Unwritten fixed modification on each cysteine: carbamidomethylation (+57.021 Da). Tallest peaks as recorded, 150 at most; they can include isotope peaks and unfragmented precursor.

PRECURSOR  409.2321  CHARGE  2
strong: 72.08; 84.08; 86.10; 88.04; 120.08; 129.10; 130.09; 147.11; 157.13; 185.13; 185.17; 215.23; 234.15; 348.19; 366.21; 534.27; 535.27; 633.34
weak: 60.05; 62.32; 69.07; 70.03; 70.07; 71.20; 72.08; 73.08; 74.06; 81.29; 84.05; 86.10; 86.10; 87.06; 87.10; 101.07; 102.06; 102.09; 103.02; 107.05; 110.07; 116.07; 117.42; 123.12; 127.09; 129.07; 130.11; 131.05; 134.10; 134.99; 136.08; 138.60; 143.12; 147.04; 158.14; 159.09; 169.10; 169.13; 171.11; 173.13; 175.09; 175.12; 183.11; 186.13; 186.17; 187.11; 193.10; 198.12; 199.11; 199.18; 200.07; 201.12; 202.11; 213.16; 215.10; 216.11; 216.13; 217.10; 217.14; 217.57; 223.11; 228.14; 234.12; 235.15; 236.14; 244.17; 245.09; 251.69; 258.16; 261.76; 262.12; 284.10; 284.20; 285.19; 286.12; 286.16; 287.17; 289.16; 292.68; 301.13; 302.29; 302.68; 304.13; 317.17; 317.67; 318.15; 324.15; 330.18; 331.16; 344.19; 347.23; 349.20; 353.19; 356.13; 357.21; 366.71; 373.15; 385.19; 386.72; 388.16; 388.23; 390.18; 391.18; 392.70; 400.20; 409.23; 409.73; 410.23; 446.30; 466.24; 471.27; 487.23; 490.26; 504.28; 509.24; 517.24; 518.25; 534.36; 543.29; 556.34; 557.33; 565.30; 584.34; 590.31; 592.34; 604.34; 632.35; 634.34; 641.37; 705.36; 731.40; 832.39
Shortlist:
#1 ALVWNSK [0.98]
Calculated mass: 816.4494 Da | Share of listed intensity explained: 60% | Bond coverage: 5 of 6 | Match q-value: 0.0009 | Protein's organism: Ectocarpus siliculosus | Residues the ladder does not order: A1-L2
Identified fragments: imm(S) = 60.05 | imm(V) = 72.08 | imm(V) iso1 = 73.08 | imm(K-NH3) = 84.08 | imm(L/I) = 86.10 | imm(N) = 87.06 | y1-H2O+ = 129.10 | y1-NH3+ = 130.09 | y1-H2O+ iso1 = 130.11 | y1+ = 147.11 | a2+ = 157.13 | a2+ iso1 = 158.14 | imm(W) = 159.09 | b2+ = 185.13 | int LV-CO = 185.17 | b2+ iso1 = 186.13 | int LV-CO iso1 = 186.17 | int LV = 213.16 | y2-H2O+ = 216.13 | y2-H2O+ iso1 = 217.14 | y2+ = 234.15 | y2+ iso1 = 235.15 | int VW-CO = 258.16 | b3+ = 284.20 | int VW = 286.16 | int WN = 301.13 | y5++ = 317.17 | y5++ iso1 = 317.67 | y3-H2O+ = 330.18 | y3-NH3+ = 331.16 | y3+ = 348.19 | int WNS = 388.16 | int VWN = 400.20 | precursor++ = 409.23 | precursor++ iso1 = 409.73 | precursor++ iso2 = 410.23 | int VWNS = 487.23 | y4-NH3+ = 517.24 | y4+ = 534.27 | y4+ iso1 = 535.27 | y5+ = 633.34 | y5+ iso1 = 634.34

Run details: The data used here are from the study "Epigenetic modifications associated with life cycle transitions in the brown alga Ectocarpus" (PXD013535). This sample is of Ectocarpus siliculosus origin. Sample details: strain: Ec32; material: histones from isolated nuclei; extract: acid-extracted histones, SDS-PAGE gel band, protease digest. Cleaved with trypsin. Precursors were fragmented using HCD; instrument: Q Exactive HF-X.